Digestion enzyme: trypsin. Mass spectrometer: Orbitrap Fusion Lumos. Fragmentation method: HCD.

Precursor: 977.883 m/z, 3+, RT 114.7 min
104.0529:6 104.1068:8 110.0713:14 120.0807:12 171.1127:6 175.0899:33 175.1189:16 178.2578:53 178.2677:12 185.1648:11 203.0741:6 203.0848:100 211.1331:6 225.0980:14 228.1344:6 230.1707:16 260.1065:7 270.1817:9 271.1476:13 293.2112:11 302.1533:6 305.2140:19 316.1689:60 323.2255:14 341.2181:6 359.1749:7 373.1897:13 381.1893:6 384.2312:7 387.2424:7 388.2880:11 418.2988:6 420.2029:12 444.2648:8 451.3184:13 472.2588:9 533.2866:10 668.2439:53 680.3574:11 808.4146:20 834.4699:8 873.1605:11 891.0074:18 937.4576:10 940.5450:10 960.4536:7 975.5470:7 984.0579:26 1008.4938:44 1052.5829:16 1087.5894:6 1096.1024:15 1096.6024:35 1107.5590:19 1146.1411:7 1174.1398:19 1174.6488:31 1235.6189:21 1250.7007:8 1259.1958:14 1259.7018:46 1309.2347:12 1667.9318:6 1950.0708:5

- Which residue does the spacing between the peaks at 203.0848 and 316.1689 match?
  The two peaks differ by 113.0841; this matches leucine or isoleucine (L/I), residue mass 113.0841.

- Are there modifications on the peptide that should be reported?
  Yes. To be listed: a TMTpro tag on K14.

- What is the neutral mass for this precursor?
  A neutral mass of 2930.627 Da follows from (m/z − 1.00728) × 3.

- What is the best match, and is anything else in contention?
  MALVGLGVSHSVLK(tmtpro)QVAEQFLNMR
Reliability: very high

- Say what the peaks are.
  203.0848 b2, 316.1689 b3, 1008.4938 y8, 1096.6024 y16(2+) isotope, 175.0899 a2, 1174.6488 y18(2+) isotope, 984.0579 y14(2+), 1235.6189 y10, 808.4146 y6, 1174.1398 y18(2+), 305.2140 intact tag, 1107.5590 y9, 891.0074 y12(2+), 175.1189 y1, 1052.5829 y15(2+), 1096.1024 y16(2+), 1259.1958 y20(2+), 110.0713 Imm-H, 225.0980 internal SH, 420.2029 y3, 120.0807 Imm-F, 680.3574 y5, 533.2866 y4, 940.5450 y13(2+), 937.4576 y7, 270.1817 internal LVG, 472.2588 b5, 834.4699 y11(2+), 444.2648 a5, 975.5470 y14-17(2+), 359.1749 internal LNM, 228.1344 internal QV, 104.0529 Imm-M, 171.1127 internal GL, 1667.9318 y11, 1087.5894 y16-17(2+), 341.2181 internal ALVG, 381.1893 internal GVSH, 1950.0708 y14-17

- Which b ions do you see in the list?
  b2, b3 and b5.